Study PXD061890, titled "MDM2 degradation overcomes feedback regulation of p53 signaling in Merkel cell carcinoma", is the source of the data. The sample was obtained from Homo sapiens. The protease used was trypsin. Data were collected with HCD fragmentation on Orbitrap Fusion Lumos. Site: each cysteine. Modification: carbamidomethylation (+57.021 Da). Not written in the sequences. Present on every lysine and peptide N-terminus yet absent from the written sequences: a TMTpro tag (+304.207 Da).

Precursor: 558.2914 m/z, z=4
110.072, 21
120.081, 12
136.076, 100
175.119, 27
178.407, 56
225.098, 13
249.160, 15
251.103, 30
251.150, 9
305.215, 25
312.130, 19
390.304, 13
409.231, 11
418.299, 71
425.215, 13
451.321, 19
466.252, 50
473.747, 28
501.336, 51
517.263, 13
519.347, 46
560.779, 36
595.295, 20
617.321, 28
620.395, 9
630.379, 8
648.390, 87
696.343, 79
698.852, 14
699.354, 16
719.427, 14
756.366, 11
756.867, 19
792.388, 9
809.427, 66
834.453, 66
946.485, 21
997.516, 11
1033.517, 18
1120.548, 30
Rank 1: LTEADYLSSHLTEGPHR, almost certain
Modifications: only the fixed ones | Calculated mass: 2229.1351 Da | Explained intensity: 88% | Cleavages seen: 15 of 16 | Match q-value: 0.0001 | Neutral mass: 2229.136 Da | Residues whose order the peaks leave open: P15-H16
Ion assignments:
- 175.119: y1
- 409.231: y3
- 466.252: y4
- 595.295: y5
- 696.343: y6
- 809.427: y7
- 946.485: y8
- 473.747: y8^2
- 1033.517: y9
- 517.263: y9^2
- 1120.548: y10
- 560.779: y10^2
- 617.321: y11^2
- 698.852: y12^2
- 756.366: y13^2
- 418.299: b1
- 519.347: b2
- 648.390: b3
- 719.427: b4
- 834.453: b5
- 997.516: b6
- 501.336: b2-18
- 630.379: b3-18
- 390.304: a1
- 620.395: a3
- 225.098: SH internal
- 251.150: HL internal
- 312.130: SSH internal
- 425.215: LSSH internal
- 110.072: imm. H
- 136.076: imm. Y
- 305.215: whole tag
- 699.354: y12^2+i
- 756.867: y13^2+i